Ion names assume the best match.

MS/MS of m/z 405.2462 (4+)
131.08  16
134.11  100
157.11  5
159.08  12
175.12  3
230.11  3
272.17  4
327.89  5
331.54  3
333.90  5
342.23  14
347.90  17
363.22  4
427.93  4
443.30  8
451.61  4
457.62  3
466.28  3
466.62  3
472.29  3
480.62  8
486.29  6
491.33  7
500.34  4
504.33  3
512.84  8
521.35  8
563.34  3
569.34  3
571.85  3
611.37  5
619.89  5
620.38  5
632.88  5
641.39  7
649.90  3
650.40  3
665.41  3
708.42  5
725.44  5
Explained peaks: 131.08 = internal-SA-CO, 134.11 = a1, 157.11 = y1-H2O, 159.08 = internal-SA, 175.12 = y1, 230.11 = internal-SAA, 272.17 = y2, 347.90 = y8(3+), 363.22 = y6(2+), 486.29 = y13(3+), 512.84 = y8-NH3(2+), 521.35 = y8(2+), 641.39 = y11-NH3(2+), 649.90 = y11(2+), 650.40 = y11(2+) iso1, 708.42 = y6-NH3, 725.44 = y6
Peptide call: [+32.0564]-ESAAADK[+32.0564]RPTVRPR, 40%
Measured neutral mass: 1616.956 Da

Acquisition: The sample material stems from Mus musculus. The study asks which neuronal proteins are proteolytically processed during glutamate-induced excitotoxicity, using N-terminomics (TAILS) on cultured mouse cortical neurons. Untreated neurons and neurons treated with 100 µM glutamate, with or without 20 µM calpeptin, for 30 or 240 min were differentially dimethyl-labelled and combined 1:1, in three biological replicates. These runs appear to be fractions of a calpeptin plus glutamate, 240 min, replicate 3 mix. Recorded for this sample: strain: C57BL/6; material: primary cortical neurons (embryonic, 7 days in vitro); medium: neurobasal medium with B27; extract: N-terminal peptide enrichment (TAILS); fraction: fraction 2. Cleavage enzyme: trypsin. Note that the data were acquired on LTQ Orbitrap with HCD fragmentation.